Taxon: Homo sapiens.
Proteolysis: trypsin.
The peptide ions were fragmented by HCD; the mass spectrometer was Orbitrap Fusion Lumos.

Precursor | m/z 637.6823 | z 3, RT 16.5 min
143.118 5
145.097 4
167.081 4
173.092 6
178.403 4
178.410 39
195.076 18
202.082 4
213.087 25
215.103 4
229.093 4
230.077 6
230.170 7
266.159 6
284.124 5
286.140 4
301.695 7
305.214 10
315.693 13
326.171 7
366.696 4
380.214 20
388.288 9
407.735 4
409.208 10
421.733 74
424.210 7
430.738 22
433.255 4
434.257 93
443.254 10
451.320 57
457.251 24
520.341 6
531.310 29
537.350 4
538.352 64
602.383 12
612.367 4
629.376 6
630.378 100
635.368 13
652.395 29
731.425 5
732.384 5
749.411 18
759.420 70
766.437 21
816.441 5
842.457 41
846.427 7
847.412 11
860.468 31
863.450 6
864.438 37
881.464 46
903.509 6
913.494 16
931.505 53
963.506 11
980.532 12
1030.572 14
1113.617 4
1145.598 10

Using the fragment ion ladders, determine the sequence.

The 3+ precursor at m/z 637.6823 corresponds to a neutral mass of 1910.025 Da.

y ions, from the C-terminus, starting at water plus a proton (19.018):
y1 451.320: +432.302 = K(+304.21)
y2 538.352: +87.032 = S
y3 652.395: +114.043 = N
y4 766.437: +114.042 = N
y5 881.464: +115.027 = D
y6 980.532: +99.068 = V
The whole peptide (MH+) lies 930.50 above the last y ion, matching a gap (residues unknown)

In the b series, reading runs from the N-terminus and begins at a proton (1.007):
b1 434.257: +433.250 = E with the terminal +304.21
b2 531.310: +97.053 = P
b3 630.378: +99.068 = V
b4 759.420: +129.042 = E
b5 860.468: +101.048 = T
b6 931.505: +71.037 = A
b7 1030.572: +99.067 = V
b8 1145.598: +115.026 = D

Assigned peptide (tmtpro)-EPVETAVDNNSK(tmtpro), theoretical mass 1910.024 Da.

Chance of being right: 0.99
Explained peaks:
| m/z | ion |
|---|---|
| 145.097 | internal-TA-CO |
| 173.092 | internal-TA |
| 202.082 | internal-NS |
| 215.103 | internal-VD |
| 229.093 | internal-NN |
| 230.077 | internal-DN |
| 286.140 | internal-AVD |
| 305.214 | tag ion |
| 326.171 | internal-PVE |
| 434.257 | b1 |
| 451.320 | y1 |
| 520.341 | y2-H2O |
| 531.310 | b2 |
| 538.352 | y2 |
| 602.383 | a3 |
| 612.367 | b3-H2O |
| 630.378 | b3 |
| 635.368 | y3-NH3 |
| 652.395 | y3 |
| 731.425 | a4 |
| 749.411 | y4-NH3 |
| 759.420 | b4 |
| 766.437 | y4 |
| 842.457 | b5-H2O |
| 860.468 | b5 |
| 863.450 | y5-H2O |
| 864.438 | y5-NH3 |
| 881.464 | y5 |
| 903.509 | a6 |
| 913.494 | b6-H2O |
| 931.505 | b6 |
| 963.506 | y6-NH3 |
| 980.532 | y6 |
| 1030.572 | b7 |
| 1145.598 | b8 |